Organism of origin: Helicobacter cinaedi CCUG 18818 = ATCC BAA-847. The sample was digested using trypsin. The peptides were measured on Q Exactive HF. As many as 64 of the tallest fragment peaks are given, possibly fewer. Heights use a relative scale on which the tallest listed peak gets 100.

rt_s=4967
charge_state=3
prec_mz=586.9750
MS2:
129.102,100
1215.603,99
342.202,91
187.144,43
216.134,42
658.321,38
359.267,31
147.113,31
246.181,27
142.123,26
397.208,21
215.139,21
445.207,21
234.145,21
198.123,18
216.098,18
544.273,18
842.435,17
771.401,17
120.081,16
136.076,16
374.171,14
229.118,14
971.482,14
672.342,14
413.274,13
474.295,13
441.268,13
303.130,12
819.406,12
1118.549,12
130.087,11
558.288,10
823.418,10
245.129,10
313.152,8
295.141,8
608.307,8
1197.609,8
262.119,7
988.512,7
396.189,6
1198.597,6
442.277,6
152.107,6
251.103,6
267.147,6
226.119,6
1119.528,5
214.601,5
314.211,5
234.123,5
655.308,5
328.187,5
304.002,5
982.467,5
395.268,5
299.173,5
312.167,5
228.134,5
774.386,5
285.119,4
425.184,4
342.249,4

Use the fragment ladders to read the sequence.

Precursor neutral mass is 1757.903 Da (m/z 586.9750, charge state 3+).

y ladder from the C-terminus, baseline water + proton = 19.018:
y1 147.113: +128.095 = K
y2 234.145: +87.032 = S
y3 397.208: +163.063 = Y
y4 544.273: +147.065 = F
y5 658.321: +114.048 = N
y6 771.401: +113.080 = L/I
y7 842.435: +71.034 = A
y8 971.482: +129.047 = E
y9 1118.549: +147.067 = F
y10 1215.603: +97.054 = P
Step from the last y ion to MH+: 543.31 = an open gap

b series (read from the N-terminus; start 1.007, a proton):
b2 215.139: +214.132 = a gap, perhaps L/I + T
b? 988.512: +773.373 = an open gap

Across the two ladders, b 215.139 to the complement of y 1215.603: 329.18 = an open gap

Together the steps give <214.132><329.18>PFEALNFYSK, with each open stretch written as its mass. I and L are not distinguished.

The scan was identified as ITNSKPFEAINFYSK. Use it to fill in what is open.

The gap of 214.132 is IT, calculated 214.132.
The gap of 329.18 is NSK, calculated 329.170.
Total: 1757.899 Da calculated, 1757.903 Da from the precursor.

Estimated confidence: near certain
What each peak is: 129.102 (y1-H2O), 1215.603 (y10), 187.144 (a2), 216.134 (y2-H2O), 658.321 (y5), 147.113 (y1), 397.208 (y3), 215.139 (b2), 445.207 (internal PFEA), 234.145 (y2), 216.098 (internal TN), 544.273 (y4), 842.435 (y7), 771.401 (y6), 120.081 (immonium F), 136.076 (immonium Y), 374.171 (internal PFE), 971.482 (y8), 672.342 (y11²⁺), 303.130 (internal TNS), 1118.549 (y9), 130.087 (y1-NH3), 558.288 (internal PFEAI), 823.418 (y14²⁺), 245.129 (internal PF), 608.307 (y10²⁺), 1197.609 (b11-H2O), 262.119 (internal NF), 988.512 (b9), 1198.597 (b11-NH3), 251.103 (internal YS), 234.123 (internal NF-CO), 299.173 (internal AIN), 228.134 (internal IN), 285.119 (internal TNS-H2O), 425.184 (internal NFY)